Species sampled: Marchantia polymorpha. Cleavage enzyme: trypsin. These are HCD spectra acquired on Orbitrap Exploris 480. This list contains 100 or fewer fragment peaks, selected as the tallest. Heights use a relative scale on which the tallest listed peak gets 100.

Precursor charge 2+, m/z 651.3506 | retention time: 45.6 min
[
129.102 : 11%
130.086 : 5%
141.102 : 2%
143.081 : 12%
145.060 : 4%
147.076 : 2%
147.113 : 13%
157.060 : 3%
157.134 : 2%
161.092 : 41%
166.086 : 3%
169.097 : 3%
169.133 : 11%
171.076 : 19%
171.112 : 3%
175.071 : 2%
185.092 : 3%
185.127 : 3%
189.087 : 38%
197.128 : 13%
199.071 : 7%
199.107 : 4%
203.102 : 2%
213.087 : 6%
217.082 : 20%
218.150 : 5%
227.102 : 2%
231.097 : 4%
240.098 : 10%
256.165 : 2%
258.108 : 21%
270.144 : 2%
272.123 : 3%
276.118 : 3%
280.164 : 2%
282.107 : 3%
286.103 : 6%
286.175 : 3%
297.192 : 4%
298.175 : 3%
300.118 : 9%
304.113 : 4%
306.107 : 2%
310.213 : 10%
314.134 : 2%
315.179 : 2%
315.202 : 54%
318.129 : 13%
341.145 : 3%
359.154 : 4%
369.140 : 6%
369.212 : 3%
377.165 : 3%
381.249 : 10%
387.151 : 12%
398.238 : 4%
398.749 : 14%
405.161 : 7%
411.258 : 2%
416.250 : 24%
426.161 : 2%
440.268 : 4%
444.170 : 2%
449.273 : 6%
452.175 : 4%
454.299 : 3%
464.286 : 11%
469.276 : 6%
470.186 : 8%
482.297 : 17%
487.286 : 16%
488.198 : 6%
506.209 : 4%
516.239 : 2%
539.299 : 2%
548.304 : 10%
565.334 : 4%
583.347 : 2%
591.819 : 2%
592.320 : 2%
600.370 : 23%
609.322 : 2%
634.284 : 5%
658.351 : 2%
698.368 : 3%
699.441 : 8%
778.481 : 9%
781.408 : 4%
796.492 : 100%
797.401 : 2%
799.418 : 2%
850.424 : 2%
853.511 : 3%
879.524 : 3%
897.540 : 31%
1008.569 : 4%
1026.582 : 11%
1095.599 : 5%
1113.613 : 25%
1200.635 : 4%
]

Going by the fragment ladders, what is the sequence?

The neutral mass is 1300.687 Da for the 2+ precursor at m/z 651.3506.

y series from the C-terminal end, starting value H2O + H+ (19.018):
y1 147.113: +128.095 = K
y2 218.150: +71.037 = A
y3 315.202: +97.052 = P
y4 416.250: +101.048 = T
y5 487.286: +71.036 = A
y6 600.370: +113.084 = L/I
y7 699.441: +99.071 = V
y8 796.492: +97.051 = P
y9 897.540: +101.048 = T
y10 1026.582: +129.042 = E
y11 1113.613: +87.031 = S
y12 1200.635: +87.022 = S
MH+ exceeds the last y ion by 101.06, corresponding to T

b series from the N-terminal end, starting value H+ (1.007):
b2 189.087: +188.080 = possibly G + M, or S + T (order not shown)
b3 276.118: +87.031 = S
b4 405.161: +129.043 = E
b5 506.209: +101.048 = T

For the matched peptide, TSSETPVLATPAK, the calculated mass is 1300.687 Da. The mass differences alone cannot distinguish L from I.

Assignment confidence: near certain, 99%
Fragment annotation: 129.102 y1-18 | 130.086 y1-17 | 141.102 int PA-28 | 147.076 int SS-28 | 147.113 y1 | 157.060 int SS-18 | 157.134 int LA-28 | 161.092 a2 | 169.097 int PA | 169.133 int PV-28 | 171.076 b2-18 | 171.112 int TP-28 | 175.071 int SS | 185.127 int LA | 189.087 b2 | 197.128 int PV | 199.071 int SE-18 | 199.107 int TP | 203.102 int ET-28 | 213.087 int ET-18 | 217.082 int SE | 218.150 y2 | 231.097 int ET | 258.108 b3-18 | 270.144 int ATP | 276.118 b3 | 286.103 int SSE-18 | 286.175 int LAT | 297.192 y3-18 | 298.175 y3-17 | 300.118 int SET-18 | 304.113 int SSE | 310.213 int PVL | 315.202 y3 | 318.129 int SET | 377.165 a4 | 381.249 int PVLA | 387.151 b4-18 | 398.238 y4-18 | 398.749 y8(2+) | 405.161 b4 | 411.258 int TPVL | 416.250 y4 | 440.268 y9-18(2+) | 449.273 y9(2+) | 469.276 y5-18 | 482.297 int PVLAT | 487.286 y5 | 488.198 b5-18 | 506.209 b5 | 548.304 y11-18(2+) | 583.347 y6-17 | 591.819 y12-18(2+) | 592.320 y12-18(2+) isotope | 600.370 y6 | 699.441 y7 | 778.481 y8-18 | 796.492 y8 | 797.401 b8-18 | 879.524 y9-18 | 897.540 y9 | 1008.569 y10-18 | 1026.582 y10 | 1095.599 y11-18 | 1113.613 y11 | 1200.635 y12